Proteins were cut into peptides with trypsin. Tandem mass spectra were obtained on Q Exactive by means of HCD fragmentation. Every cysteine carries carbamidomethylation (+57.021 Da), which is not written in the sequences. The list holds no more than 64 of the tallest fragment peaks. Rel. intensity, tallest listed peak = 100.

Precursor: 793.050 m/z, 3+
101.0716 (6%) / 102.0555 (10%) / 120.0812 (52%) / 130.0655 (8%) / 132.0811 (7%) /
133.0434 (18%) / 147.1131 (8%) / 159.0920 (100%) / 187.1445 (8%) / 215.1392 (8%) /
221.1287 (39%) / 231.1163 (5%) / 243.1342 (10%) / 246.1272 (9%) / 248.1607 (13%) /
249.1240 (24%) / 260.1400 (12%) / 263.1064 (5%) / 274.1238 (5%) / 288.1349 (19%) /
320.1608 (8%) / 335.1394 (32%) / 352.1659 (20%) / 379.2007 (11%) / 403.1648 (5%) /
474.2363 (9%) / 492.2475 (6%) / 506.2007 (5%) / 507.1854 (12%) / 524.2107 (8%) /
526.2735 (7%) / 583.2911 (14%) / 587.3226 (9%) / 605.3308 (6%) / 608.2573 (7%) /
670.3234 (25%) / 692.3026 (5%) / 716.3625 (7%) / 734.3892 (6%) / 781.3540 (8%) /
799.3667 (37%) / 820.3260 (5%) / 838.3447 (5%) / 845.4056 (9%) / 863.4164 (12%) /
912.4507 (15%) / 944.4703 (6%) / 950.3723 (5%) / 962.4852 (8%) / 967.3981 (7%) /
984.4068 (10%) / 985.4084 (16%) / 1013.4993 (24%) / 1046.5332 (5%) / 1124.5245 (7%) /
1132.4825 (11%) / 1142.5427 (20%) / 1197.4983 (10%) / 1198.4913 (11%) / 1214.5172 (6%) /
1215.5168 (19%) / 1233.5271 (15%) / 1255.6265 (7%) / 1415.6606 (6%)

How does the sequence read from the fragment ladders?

The precursor at m/z 793.050 with charge 3+ has a neutral mass of 2376.128 Da.

y series | from C-terminus | start H2O + H+ (19.018):
y1 147.1131: +128.0953 = K
y2 248.1607: +101.0476 = T
y3 379.2007: +131.0400 = M
y4 526.2735: +147.0728 = F
y5 583.2911: +57.0176 = G
y6 670.3234: +87.0323 = S
y7 799.3667: +129.0433 = E
y8 912.4507: +113.0840 = L/I
y9 1013.4993: +101.0486 = T
y10 1142.5427: +129.0434 = E
y11 1255.6265: +113.0838 = L/I
y12 1415.6606: +160.0341 = C(+57.02)
From the last y ion to the intact peptide (MH+): 961.47 = an unresolved gap

b series, N-terminal residue first, counted from a proton (1.007):
b2 249.1240: +248.1167 = tentatively F + T, order unknown
b3 320.1608: +71.0368 = A
b5 492.2475: +172.0867 = tentatively A + T, order unknown
b6 605.3308: +113.0833 = L/I
b8 863.4164: +258.0856 = a gap consistent with E + E
b9 962.4852: +99.0688 = V

These singly charged ions give only part of the sequence: (248.1167 Da)A(172.0867 Da)L(258.0856 Da)VCLETLESGFMTK. Each L may be isoleucine.

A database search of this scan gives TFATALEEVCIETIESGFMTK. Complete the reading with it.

TF accounts for the 248.1167 gap (calc. 248.116).
TA accounts for the 172.0867 gap (calc. 172.085).
EE accounts for the 258.0856 gap (calc. 258.085).
Whole peptide: calculated 2376.123 Da, measured 2376.128.

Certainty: very high, 99%
Assignments:
mz,ion
102.06,imm(E)
120.08,imm(F)
133.04,imm(C(cam))
147.11,y1
187.14,internal TI-CO
215.14,internal TI
221.13,a2
231.12,b2-H2O
243.13,internal LE
246.13,internal CI-CO
248.16,y2
249.12,b2
274.12,internal CI
320.16,b3
379.20,y3
403.16,internal CIE
474.24,b5-H2O
492.25,b5
526.27,y4
583.29,y5
587.32,b6-H2O
605.33,b6
670.32,y6
716.36,b7-H2O
781.35,y7-H2O
799.37,y7
845.41,b8-H2O
863.42,b8
912.45,y8
944.47,b9-H2O
962.49,b9
1013.50,y9
1124.52,y10-H2O
1142.54,y10
1255.63,y11
1415.66,y12